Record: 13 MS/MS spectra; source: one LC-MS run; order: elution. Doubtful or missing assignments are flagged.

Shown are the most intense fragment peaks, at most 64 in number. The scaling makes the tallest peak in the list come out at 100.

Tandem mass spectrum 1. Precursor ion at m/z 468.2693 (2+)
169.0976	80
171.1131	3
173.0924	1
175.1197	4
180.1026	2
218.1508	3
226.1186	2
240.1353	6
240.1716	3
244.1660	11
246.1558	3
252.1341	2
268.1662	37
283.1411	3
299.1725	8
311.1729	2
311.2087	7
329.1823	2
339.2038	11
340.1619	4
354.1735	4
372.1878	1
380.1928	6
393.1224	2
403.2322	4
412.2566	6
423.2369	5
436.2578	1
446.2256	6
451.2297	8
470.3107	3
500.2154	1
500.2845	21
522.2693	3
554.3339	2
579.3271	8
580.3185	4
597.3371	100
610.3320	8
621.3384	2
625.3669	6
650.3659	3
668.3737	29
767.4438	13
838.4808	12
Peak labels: 218.15 = y2 | 403.23 = y4 | 500.28 = y5 | 597.34 = y6 | 299.17 = y6++ | 668.37 = y7 | 767.44 = y8 | 838.48 = y9 | 169.10 = b2 | 268.17 = b3 | 339.20 = b4 | 436.26 = b5 | 329.18 = y3-NH3 | 240.17 = a3 | 311.21 = a4 | 171.11 = int AV | 252.13 = int PPG | 283.14 = int PGQ | 380.19 = int PPGQ | 451.23 = int PPGQA
Top hit: PAVAPPGQAK, 0.99
Modifications: none
Chemical formula: C42H70N12O12
Precursor mass error: +0.5 ppm
Backbone bonds with an ion: 7 of 9
Observed mass: 934.524 Da

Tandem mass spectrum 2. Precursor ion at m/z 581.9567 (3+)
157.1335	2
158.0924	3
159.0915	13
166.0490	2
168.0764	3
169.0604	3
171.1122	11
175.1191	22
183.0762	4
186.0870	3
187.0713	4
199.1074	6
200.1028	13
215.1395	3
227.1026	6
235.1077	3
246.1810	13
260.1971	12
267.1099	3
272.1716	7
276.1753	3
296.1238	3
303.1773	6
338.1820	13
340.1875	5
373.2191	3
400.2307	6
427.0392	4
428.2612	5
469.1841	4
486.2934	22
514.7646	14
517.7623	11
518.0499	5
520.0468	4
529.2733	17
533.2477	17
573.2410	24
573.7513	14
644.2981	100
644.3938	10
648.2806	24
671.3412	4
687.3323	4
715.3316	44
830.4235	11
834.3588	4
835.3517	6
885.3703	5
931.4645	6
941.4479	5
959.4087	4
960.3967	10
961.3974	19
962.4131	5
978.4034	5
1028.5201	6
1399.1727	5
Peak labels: 260.20 = y2 | 486.29 = y4 | 830.42 = y7 | 931.46 = y8 | 1028.52 = y9 | 514.76 = y9++ | 400.23 = b4 | 529.27 = b5 | 644.30 = b6 | 715.33 = b7 | 340.19 = int PEI
Top hit: RAATEDAPTDQTPEIK via the M+1 peak, 0.99
Modifications: none
Chemical formula: C72H119N21O29
Backbone bonds with an ion: 8 of 15
Source protein: Glycosyltransferase 61 catalytic domain-containing protein (SPO3864, Q5LLQ7)
Observed mass: 1742.848 Da (M+1 peak)

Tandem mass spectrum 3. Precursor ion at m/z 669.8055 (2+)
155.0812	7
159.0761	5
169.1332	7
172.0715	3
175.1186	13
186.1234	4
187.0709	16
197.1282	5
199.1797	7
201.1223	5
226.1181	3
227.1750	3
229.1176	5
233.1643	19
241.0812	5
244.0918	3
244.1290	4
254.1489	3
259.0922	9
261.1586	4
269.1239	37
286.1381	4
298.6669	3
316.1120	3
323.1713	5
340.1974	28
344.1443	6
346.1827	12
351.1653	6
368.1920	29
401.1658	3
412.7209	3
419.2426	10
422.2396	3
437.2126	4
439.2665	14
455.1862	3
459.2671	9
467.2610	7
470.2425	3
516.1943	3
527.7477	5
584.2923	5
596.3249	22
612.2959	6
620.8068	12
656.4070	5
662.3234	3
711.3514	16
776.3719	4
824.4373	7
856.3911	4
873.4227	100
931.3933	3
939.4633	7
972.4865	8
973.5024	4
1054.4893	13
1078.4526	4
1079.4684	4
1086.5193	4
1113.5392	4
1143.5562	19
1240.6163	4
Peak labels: 1078.45 = y10 | 261.16 = b2 | 259.09 = y2-H2O | 316.11 = y3-H2O | 233.16 = a2
Top hit: FLDKDSLGEGEE, 0.25
Observed mass: 1337.596 Da

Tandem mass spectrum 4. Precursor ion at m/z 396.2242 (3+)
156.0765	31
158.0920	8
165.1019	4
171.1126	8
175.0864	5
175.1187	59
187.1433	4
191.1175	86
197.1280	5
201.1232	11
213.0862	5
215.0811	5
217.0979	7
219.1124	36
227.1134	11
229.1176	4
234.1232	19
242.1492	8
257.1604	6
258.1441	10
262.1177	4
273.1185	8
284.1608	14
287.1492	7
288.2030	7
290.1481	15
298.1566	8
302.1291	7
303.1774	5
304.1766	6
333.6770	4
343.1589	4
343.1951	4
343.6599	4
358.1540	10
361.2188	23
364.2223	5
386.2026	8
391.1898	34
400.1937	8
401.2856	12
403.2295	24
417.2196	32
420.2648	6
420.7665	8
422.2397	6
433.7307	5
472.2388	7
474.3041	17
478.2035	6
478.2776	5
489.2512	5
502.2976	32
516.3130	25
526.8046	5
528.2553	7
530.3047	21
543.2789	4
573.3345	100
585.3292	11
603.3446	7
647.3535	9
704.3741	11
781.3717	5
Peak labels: 175.12 = y1 | 303.18 = y2 | 417.22 = y3 | 530.30 = y4 | 422.24 = y7++ | 242.15 = b2 | 343.20 = b3 | 472.24 = b4 | 543.28 = b5 | 158.09 = y1-NH3 | 400.19 = y3-NH3
Top hit: LQTEALLNQR via the M+1 peak, 0.99
Modifications: none
Chemical formula: C50H88N16O17
Backbone bonds with an ion: 8 of 9
Source protein: Multidrug resistance protein MdtA-like barrel-sandwich hybrid domain-containing protein (SPO0111, Q5LWQ4)
Observed mass: 1185.651 Da (M+1 peak)

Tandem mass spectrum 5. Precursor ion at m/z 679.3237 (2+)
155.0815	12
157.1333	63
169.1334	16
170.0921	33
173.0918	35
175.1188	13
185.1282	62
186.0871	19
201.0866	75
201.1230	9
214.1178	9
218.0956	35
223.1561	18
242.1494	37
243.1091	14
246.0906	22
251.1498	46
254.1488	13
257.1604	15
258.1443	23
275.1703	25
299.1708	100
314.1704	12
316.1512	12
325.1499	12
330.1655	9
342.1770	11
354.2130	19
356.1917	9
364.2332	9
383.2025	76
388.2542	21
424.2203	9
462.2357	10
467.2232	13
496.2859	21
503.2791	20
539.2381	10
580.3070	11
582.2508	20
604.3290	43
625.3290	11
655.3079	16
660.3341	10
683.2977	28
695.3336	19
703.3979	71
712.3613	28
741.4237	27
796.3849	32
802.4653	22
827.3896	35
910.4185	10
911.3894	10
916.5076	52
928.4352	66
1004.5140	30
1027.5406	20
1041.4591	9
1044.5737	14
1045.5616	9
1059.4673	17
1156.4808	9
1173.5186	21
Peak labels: 383.20 = y3 | 496.29 = y4 | 625.33 = y5 | 712.36 = y6 | 827.39 = y7 | 928.44 = y8 | 1059.47 = y9 | 1173.52 = y10 | 185.13 = b2 | 299.17 = b3 | 695.33 = y6-NH3 | 910.42 = y8-H2O | 1041.46 = y9-H2O | 157.13 = a2 | 330.17 = int SEL | 364.23 = int LHL | 467.22 = int SELH
Top hit: LANMTDSELHLN, 0.99
Modifications: none
Chemical formula: C56H92N16O21S
Precursor mass error: -1.1 ppm
Backbone bonds with an ion: 8 of 11
Source protein: Small ribosomal subunit protein uS3 (rpsC, Q5LW56)
Observed mass: 1356.633 Da

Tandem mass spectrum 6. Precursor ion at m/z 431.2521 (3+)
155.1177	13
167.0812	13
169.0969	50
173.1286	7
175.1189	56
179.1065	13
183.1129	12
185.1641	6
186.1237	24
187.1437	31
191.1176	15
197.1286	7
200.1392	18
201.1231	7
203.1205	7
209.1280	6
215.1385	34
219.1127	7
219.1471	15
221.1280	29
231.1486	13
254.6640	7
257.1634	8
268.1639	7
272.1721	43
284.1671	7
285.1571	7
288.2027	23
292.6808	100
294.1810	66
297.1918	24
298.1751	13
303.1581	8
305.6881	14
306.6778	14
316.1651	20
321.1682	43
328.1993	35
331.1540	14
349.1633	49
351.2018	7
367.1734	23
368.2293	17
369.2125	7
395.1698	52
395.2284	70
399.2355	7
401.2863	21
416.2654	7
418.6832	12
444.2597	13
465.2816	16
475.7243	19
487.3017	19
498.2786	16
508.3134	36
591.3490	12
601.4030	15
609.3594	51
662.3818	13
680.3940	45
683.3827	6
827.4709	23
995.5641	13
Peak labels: 294.18 = y2 | 395.23 = y3 | 508.31 = y4 | 254.66 = y4++ | 609.36 = y5 | 680.39 = y6 | 827.47 = y7 | 995.56 = y9 | 498.28 = y9++ | 169.10 = b2 | 297.19 = b3 | 465.28 = b5 | 306.68 = b6++ | 683.38 = b7 | 591.35 = y5-H2O | 662.38 = y6-H2O | 316.17 = int PAF | 368.23 = int AKPA | 444.26 = int KPAF
Top hit: PAKPAFATLTFK, 0.99
Modifications: none
Chemical formula: C63H98N14O15
Precursor mass error: +0.7 ppm
Backbone bonds with an ion: 8 of 11
Source protein: Peptide/opine/nickel uptake family ABC transporter, periplasmic substrate-binding protein (SPO2814, Q5LPN4)
Observed mass: 1290.734 Da

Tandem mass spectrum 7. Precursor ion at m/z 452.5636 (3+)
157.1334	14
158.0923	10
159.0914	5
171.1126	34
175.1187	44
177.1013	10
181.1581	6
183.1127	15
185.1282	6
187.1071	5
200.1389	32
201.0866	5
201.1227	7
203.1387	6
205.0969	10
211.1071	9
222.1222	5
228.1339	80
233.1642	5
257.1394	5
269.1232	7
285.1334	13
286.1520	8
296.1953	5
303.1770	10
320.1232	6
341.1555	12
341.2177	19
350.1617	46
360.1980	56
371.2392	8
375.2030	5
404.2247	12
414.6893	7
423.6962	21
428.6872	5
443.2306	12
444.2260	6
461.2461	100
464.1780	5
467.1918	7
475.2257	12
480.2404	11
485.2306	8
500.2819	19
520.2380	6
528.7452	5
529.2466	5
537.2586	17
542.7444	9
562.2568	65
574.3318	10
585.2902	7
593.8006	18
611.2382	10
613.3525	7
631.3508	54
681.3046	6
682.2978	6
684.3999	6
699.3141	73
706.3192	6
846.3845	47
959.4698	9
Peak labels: 175.12 = y1 | 303.18 = y2 | 404.22 = y3 | 461.25 = y4 | 574.33 = y5 | 631.35 = y6 | 205.10 = b2 | 467.19 = b4 | 158.09 = y1-NH3 | 286.15 = y2-NH3 | 443.23 = y4-H2O | 222.12 = y4-H2O++ | 706.32 = b7-H2O | 177.10 = a2 | 228.13 = int GIG | 320.12 = int GFD | 341.22 = int GIGL
Top hit: FGFDSGIGLGTQR via the M+1 peak, 0.99
Modifications: none
Chemical formula: C60H91N17O19
Backbone bonds with an ion: 8 of 12
Source protein: BNR/Asp-box repeat domain protein (SPO2210, Q5LRB9)
Observed mass: 1354.669 Da (M+1 peak)

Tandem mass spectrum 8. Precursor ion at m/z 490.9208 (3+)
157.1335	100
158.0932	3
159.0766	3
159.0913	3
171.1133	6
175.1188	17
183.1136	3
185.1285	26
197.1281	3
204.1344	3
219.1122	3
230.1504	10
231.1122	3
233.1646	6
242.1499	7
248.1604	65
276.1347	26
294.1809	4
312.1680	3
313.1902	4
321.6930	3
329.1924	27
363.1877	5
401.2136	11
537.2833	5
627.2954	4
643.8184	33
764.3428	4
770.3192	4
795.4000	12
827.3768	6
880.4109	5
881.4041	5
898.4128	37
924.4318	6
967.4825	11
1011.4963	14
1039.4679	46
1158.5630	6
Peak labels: 248.16 = y2 | 363.19 = y3 | 627.30 = y5 | 827.38 = y7 | 898.41 = y8 | 1011.50 = y9 | 1158.56 = y10 | 643.82 = y12++ | 185.13 = b2 | 242.15 = b3 | 313.19 = b4 | 230.15 = y2-H2O | 157.13 = a2 | 171.11 = int LG | 219.11 = int AF | 276.13 = int GAF
Top hit: ALGAFLAEAIEDTK with a sodium ion in place of a proton (+21.982 Da); the site is not settled, 0.90
Source protein: Isocitrate dehydrogenase [NADP] (icd, Q5LKR6)
Observed mass: 1469.741 Da

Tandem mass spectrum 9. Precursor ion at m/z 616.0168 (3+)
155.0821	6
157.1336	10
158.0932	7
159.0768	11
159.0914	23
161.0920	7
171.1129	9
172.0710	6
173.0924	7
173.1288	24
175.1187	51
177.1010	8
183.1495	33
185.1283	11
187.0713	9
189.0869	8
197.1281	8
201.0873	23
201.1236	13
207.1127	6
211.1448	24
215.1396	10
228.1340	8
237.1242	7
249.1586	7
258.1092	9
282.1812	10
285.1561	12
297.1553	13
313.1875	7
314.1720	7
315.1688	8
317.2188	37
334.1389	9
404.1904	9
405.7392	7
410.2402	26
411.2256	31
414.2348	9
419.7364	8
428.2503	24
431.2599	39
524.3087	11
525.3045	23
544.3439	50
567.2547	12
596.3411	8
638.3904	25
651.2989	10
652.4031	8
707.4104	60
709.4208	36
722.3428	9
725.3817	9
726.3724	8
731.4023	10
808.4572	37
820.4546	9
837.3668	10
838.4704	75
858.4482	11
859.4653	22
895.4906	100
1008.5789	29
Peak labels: 317.22 = y3 | 431.26 = y4 | 544.34 = y5 | 707.41 = y6 | 808.46 = y7 | 895.49 = y8 | 1008.58 = y9 | 187.07 = b2 | 315.17 = b3 | 428.25 = b4 | 525.30 = b5 | 638.39 = b6 | 709.42 = b7 | 838.47 = b8 | 419.74 = b8++ | 414.23 = y4-NH3 | 297.16 = b3-H2O | 410.24 = b4-H2O | 411.23 = b4-NH3 | 820.45 = b8-H2O | 159.08 = a2 | 157.13 = int LA-CO | 161.09 = int ST-CO | 171.11 = int GL | 172.07 = int NG | 173.09 = int AE-CO | 173.13 = int IS-CO | 183.15 = int LP-CO | 185.13 = int LA | 189.09 = int ST | 201.09 = int AE | 201.12 = int IS | 211.14 = int LP | 228.13 = int LN | 282.18 = int PLA | 285.16 = int LNG | 314.17 = int LAE | 524.31 = int PLAEI
Top hit: ADKLPLAEISTYLNGLK, 0.99
Modifications: none
Chemical formula: C84H140N20O26
Precursor mass error: +2.1 ppm
Backbone bonds with an ion: 13 of 16
Source protein: Outer membrane lipoprotein carrier protein LolA, putative (SPO3415, Q5LMZ7)
Observed mass: 1845.029 Da

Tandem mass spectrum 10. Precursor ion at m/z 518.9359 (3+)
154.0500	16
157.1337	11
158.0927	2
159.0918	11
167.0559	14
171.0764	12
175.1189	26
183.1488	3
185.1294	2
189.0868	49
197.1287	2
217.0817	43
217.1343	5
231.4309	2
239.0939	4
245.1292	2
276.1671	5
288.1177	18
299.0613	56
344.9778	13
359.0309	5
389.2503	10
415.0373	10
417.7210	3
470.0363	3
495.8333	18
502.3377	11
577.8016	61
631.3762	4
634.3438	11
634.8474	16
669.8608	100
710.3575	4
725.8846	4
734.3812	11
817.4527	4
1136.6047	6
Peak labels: no ion series assigned
Top hit: unassigned
Observed mass: 1553.786 Da

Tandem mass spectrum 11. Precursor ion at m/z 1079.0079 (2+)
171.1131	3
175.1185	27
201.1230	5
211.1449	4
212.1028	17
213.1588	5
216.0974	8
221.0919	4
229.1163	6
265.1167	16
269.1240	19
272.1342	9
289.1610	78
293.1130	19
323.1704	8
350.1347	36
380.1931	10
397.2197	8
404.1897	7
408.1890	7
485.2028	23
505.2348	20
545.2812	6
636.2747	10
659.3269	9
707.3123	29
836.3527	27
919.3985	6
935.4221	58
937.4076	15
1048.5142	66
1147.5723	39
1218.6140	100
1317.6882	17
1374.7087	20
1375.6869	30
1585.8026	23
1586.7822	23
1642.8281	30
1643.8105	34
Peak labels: 175.12 = y1 | 289.16 = y2 | 404.19 = y3 | 505.23 = y4 | 636.27 = y5 | 707.31 = y6 | 836.35 = y7 | 935.42 = y8 | 1048.51 = y9 | 1147.57 = y10 | 1218.61 = y11 | 1317.69 = y12 | 1374.71 = y13 | 1585.80 = y15 | 1642.83 = y16 | 293.11 = b2 | 350.13 = b3 | 937.41 = b9 | 272.13 = y2-NH3 | 919.40 = b9-H2O | 265.12 = a2 | 171.11 = int VA | 201.12 = int VE-CO | 212.10 = int PN | 213.16 = int VI | 221.09 = int GY | 229.12 = int VE | 269.12 = int GPN
Top hit: YEGYGPNGVAVIVEAMTDNR via the M+2 peak, 0.95
Modifications: none
Chemical formula: C93H143N25O32S
Backbone bonds with an ion: 17 of 19
Source protein: Probable transcriptional regulatory protein SPO1072 (SPO1072, Q5LUI2)
Observed mass: 2156.001 Da (M+2 peak)

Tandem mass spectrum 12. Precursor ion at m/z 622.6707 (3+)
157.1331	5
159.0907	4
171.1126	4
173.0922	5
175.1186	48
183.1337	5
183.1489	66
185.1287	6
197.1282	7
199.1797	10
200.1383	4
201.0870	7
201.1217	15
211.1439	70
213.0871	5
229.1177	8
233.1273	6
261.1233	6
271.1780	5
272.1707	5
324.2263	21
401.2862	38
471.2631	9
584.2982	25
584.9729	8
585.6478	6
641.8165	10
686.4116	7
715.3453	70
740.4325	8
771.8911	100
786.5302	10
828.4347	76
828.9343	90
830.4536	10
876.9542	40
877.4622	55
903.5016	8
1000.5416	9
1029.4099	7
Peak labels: 175.12 = y1 | 401.29 = y3 | 686.41 = y6 | 584.30 = y11++ | 641.82 = y12++ | 715.35 = y13++ | 771.89 = y14++ | 828.43 = y15++ | 876.95 = y16++ | 584.97 = y16+++ | 211.14 = b2 | 324.23 = b3 | 271.18 = y2-NH3 | 183.15 = a2 | 171.11 = int GL | 201.12 = int LD-CO | 229.12 = int LD | 828.93 = y15++ iso1 | 877.46 = y16++ iso1
Top hit: LPLIFDSGVESGLDILR with a sodium ion in place of a proton (+21.982 Da) (unlocalised), 0.90
Source protein: FMN-dependent alpha-hydroxy acid dehydrogenase family protein (SPO1172, Q5LU86)
Observed mass: 1864.990 Da

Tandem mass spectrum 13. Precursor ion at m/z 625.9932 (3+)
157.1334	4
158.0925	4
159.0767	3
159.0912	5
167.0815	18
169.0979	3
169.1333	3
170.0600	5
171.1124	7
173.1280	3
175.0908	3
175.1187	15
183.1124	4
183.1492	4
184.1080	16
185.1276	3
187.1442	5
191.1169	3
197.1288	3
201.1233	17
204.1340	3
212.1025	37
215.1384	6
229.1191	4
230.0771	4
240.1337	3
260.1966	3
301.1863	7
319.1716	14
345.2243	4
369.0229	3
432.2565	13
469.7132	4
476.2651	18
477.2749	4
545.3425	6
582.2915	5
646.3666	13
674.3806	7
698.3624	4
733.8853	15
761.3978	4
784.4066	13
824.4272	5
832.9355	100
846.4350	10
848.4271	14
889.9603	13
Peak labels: 175.12 = y1 | 319.17 = y3 | 432.26 = y4 | 545.34 = y5 | 674.38 = y6 | 698.36 = y13++ | 733.89 = y14++ | 784.41 = y15++ | 832.94 = y16++ | 889.96 = y17++ | 212.10 = b2 | 158.09 = y1-NH3 | 824.43 = y16-NH3++ | 184.11 = a2 | 171.11 = int IG | 173.13 = int LS-CO | 183.11 = int LS-H2O | 201.12 = int LS
Top hit: PNPTAAMLVIGDEILSGR and a sodium ion in place of a proton (+21.982 Da), position not fixed by the fragments, 0.90
Source protein: Molybdenum cofactor biosynthesis domain protein (SPO3759, Q5LM04)
Observed mass: 1874.958 Da

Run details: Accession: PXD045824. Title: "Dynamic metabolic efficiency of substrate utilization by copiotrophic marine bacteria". Species in the dataset: Alteromonas macleodii and Ruegeria pomeroyi DSS-3. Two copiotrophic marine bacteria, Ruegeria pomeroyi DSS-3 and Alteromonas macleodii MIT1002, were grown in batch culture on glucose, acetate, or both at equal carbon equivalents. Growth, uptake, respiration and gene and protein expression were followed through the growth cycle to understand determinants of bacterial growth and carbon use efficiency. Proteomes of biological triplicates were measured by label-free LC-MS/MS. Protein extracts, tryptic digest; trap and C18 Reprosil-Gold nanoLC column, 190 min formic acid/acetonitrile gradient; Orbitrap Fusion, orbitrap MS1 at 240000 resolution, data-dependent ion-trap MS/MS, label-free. Conditions of this sample: strain: DSS-3; material: cells; medium: acetate. The protein sample was treated with trypsin for digestion. Which instrument? Orbitrap Fusion.